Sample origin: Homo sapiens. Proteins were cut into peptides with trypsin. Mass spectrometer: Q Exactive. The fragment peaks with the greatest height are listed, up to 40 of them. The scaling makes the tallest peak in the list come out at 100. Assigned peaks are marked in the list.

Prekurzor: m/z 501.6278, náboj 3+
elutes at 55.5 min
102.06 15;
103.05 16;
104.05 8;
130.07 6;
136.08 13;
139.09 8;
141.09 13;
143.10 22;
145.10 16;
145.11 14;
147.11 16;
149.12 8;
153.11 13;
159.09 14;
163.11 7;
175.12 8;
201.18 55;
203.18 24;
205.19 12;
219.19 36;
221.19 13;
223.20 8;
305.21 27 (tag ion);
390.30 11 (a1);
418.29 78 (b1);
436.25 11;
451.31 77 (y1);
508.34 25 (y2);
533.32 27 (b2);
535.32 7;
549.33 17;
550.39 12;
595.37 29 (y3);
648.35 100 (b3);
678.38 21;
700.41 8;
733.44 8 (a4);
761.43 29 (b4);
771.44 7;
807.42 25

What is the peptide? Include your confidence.
* (itraq8)-IDDLFSGK(itraq8) | very high

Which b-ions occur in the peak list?
b1, b2, b3 and b4.